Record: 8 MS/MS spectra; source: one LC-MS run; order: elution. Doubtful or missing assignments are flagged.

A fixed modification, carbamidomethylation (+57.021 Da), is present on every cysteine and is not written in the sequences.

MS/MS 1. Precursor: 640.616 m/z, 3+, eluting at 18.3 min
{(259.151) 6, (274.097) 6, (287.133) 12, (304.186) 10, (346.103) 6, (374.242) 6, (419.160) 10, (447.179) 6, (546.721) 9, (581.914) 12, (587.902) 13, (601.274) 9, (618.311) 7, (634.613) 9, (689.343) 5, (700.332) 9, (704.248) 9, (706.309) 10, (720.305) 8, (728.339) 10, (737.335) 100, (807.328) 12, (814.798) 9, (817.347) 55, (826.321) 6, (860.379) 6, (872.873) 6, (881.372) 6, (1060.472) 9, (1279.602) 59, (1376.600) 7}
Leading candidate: TGQCPCRPGVTGQACDR - fairly confident, 90%
Modifications: only the fixed ones; Theoretical neutral mass: 1918.8196 Da; Intensity explained: 50%
Fragment matches:
287.133 b3
634.613 prec-H2O^3
704.248 b6
737.335 y13^2
807.328 y7
817.347 y14^2
872.873 y15-NH3^2
881.372 y15^2
1060.472 y10
1376.600 y12

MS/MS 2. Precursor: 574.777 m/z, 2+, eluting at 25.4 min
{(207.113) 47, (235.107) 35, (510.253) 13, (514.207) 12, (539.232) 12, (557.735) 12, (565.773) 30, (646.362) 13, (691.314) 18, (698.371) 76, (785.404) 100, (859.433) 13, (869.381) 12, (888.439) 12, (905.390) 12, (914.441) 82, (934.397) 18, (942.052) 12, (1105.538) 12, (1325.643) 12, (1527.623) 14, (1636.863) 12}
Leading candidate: AYESPEEVPK - fairly confident, 90%
Modifications: none; Theoretical neutral mass: 1147.5397 Da; Intensity explained: 66%
Fragment matches:
207.113 a2
235.107 b2
565.773 prec-H2O^2
698.371 y6
785.404 y7
905.390 b8
914.441 y8

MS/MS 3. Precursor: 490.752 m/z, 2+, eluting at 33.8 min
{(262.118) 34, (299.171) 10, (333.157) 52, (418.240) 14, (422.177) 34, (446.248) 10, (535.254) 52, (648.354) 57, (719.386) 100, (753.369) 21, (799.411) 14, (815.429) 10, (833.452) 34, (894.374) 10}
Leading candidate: FNAILCSR - confident, 99%
Modifications: only the fixed ones; Theoretical neutral mass: 979.4909 Da; Intensity explained: 68%
Fragment matches:
262.118 b2
299.171 NAI internal
333.157 b3
422.177 y3
446.248 b4
648.354 y5
719.386 y6
815.429 y7-H2O

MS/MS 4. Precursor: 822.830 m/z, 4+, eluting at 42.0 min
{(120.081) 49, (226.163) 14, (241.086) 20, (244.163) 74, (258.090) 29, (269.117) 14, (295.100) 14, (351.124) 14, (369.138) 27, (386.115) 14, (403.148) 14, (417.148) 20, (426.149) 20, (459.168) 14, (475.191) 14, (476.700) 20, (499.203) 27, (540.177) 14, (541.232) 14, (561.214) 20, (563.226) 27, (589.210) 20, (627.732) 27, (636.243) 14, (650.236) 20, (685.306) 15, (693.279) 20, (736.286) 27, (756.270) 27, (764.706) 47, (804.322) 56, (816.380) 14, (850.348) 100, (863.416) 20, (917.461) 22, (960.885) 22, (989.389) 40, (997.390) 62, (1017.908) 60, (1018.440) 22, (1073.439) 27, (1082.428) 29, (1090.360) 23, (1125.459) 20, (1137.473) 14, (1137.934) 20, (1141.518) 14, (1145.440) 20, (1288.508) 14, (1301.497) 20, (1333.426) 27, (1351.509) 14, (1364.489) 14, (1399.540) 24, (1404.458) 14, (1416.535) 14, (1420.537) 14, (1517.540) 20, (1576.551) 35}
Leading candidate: CAHGYFNFQEGGCIACDCSHLGNNCDPK - fairly confident, 90%
Modifications: only the fixed ones; Theoretical neutral mass: 3287.2736 Da; Intensity explained: 48%
Fragment matches:
120.081 immonium F
244.163 y2
351.124 b3-H2O
369.138 b3
417.148 b7-NH3^2
426.149 b4
499.203 b8^2
563.226 b9^2
589.210 b5
736.286 b6
756.270 b13-NH3^2
804.322 y7
960.885 y16^2
989.389 y17^2
997.390 b8
1017.908 y18^2
1082.428 y19^2
1125.459 b9
1137.934 y20-NH3^2
1141.518 y10
1351.509 b12-NH3
1399.540 y12-NH3
1416.535 y12

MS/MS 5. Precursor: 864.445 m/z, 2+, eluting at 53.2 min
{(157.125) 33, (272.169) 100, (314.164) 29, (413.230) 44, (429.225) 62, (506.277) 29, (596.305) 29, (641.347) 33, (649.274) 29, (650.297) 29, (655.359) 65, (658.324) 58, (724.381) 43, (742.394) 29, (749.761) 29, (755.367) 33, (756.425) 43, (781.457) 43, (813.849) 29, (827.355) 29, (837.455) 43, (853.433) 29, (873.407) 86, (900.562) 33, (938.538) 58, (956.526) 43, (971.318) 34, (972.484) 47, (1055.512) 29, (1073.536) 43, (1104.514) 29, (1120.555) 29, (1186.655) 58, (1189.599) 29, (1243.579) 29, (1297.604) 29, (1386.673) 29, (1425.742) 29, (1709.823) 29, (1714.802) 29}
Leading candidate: DIALEITVTNSPSDPR - fairly confident, 90%
Modifications: none; Theoretical neutral mass: 1726.8737 Da; Intensity explained: 36%
Fragment matches:
272.169 y2
655.359 b6
658.324 y6
756.425 b7
873.407 y8
938.538 b9-H2O
956.526 b9
972.484 y9
1055.512 y10-H2O
1073.536 y10

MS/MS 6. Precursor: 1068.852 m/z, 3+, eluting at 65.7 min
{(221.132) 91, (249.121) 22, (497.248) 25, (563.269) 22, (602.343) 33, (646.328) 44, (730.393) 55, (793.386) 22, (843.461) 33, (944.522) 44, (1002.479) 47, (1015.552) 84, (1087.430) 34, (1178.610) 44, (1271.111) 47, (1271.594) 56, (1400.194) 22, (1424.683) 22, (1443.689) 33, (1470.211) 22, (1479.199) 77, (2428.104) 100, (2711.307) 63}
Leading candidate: TFASSGLIYYVAHQNQMDYATLQLQEGR - fairly confident, 90%
Modifications: none; Theoretical neutral mass: 3203.5346 Da; Intensity explained: 64%
Fragment matches:
221.132 a2
249.121 b2
646.328 b7-H2O
730.393 y6
843.461 y7
944.522 y8
1015.552 y9
1178.610 y10
1271.111 y21^2
1424.683 y12
1470.211 y26-NH3^2
2428.104 y20
2711.307 y23

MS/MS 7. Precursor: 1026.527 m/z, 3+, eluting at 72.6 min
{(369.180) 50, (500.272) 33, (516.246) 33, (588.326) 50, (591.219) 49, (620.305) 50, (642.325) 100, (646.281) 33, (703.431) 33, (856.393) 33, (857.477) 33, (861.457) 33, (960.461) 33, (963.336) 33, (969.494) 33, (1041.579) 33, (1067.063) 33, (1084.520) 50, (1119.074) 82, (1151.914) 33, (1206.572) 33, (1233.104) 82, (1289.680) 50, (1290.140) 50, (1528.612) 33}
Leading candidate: GDITLLEVDAIVNAANASLLGGGGVDGCIHR - tentative, 60%; something unlisted - tentative, 40%
Fragment matches:
369.180 b4-H2O
500.272 b5
642.325 y5
856.393 y7
960.461 y20-H2O^2
969.494 y20^2
1084.520 y11
1119.074 y23^2
1233.104 y25^2
1289.680 y26^2

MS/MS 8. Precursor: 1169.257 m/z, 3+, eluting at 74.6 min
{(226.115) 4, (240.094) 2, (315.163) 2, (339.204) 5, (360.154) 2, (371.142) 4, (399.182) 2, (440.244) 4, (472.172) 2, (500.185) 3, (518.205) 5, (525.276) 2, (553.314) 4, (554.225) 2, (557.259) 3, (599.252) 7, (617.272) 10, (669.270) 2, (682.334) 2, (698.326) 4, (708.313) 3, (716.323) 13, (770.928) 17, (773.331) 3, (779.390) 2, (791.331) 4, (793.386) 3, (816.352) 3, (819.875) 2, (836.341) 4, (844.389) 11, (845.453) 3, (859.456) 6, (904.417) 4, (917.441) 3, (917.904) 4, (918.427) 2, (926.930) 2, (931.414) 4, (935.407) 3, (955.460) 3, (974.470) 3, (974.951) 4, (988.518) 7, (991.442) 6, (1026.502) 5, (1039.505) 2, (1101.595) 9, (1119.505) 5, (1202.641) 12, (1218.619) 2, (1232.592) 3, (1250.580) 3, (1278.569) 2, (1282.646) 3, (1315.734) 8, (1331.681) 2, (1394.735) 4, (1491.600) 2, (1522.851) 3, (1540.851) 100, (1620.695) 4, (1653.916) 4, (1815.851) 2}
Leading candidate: EQMEVVGASLSM(+15.99)SADSLTIPQLTLEELDEIIK - fairly confident, 90%
Modifications: oxidation on M12; Theoretical neutral mass: 3504.7467 Da; Intensity explained: 66%
Fragment matches:
240.094 b2-H2O
315.163 VGAS internal
339.204 IPQ internal
371.142 b3-H2O
500.185 b4-H2O
599.252 b5-H2O
617.272 b5
698.326 b6-H2O
716.323 b6
770.928 y13^2
844.389 b8
931.414 b9
988.518 y8
1026.502 b10-H2O
1101.595 y9
1202.641 y10
1250.580 a12
1278.569 b12
1315.734 y11
1331.681 y24^2
1522.851 y13-H2O
1540.851 y13
1620.695 b16-H2O
1653.916 y14

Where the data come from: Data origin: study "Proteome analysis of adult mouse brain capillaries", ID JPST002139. In terms of species, the sample is from Mus musculus. The sample: time: adult. The peptides come from proteins digested with trypsin. Acquisition instrument: TripleTOF 5600.